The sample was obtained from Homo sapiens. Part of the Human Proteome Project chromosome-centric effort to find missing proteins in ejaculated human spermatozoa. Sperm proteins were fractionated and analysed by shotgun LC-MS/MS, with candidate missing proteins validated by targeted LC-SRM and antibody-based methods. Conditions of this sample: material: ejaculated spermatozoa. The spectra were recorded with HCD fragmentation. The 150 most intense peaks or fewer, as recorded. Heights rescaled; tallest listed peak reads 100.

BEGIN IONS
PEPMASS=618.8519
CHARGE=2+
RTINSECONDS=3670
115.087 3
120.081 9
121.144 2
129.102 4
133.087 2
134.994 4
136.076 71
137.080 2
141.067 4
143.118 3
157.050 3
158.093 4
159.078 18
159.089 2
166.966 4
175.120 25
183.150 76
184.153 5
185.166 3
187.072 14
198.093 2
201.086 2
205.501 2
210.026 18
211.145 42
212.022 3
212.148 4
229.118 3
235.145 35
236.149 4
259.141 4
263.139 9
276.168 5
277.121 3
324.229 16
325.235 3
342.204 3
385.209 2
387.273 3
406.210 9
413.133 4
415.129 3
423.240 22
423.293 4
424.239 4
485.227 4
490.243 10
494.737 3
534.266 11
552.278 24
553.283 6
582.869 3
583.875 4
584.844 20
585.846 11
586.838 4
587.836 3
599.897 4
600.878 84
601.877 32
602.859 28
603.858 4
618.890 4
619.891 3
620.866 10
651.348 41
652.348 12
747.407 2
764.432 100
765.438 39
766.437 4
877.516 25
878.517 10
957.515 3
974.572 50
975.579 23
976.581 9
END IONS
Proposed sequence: VYPILVEFTR - 0.99
Mods: none | Monoisotopic mass: 1235.6914 Da | Error: -1.7 ppm | Bonds covered: 8 of 9 | From protein: Hypoxia up-regulated protein 1 (HYOU1, Q9Y4L1) | Species: Homo sapiens | Measured neutral mass: 1235.689 Da
Peak assignments:
immonium F: 120.081
immonium Y: 136.076
immonium Y isotope: 137.080
y1-NH3+: 158.093
y1+: 175.120
PI-CO internal: 183.150
PI-CO internal isotope: 184.153
PI internal: 211.145
PI internal isotope: 212.148
VE internal: 229.118
a2+: 235.145
a2+ isotope: 236.149
y2-NH3+: 259.141
b2+: 263.139
y2+: 276.168
EF internal: 277.121
PIL internal: 324.229
PIL internal isotope: 325.235
LVE internal: 342.204
y3-NH3+: 406.210
y3+: 423.240
y4-H2O+: 534.266
y4+: 552.278
y4+ isotope: 553.283
y5+: 651.348
y5+ isotope: 652.348
y6-NH3+: 747.407
y6+: 764.432
y6+ isotope: 765.438
y6+ 2nd isotope: 766.437
y7+: 877.516
y7+ isotope: 878.517
y8+: 974.572
y8+ isotope: 975.579
y8+ 2nd isotope: 976.581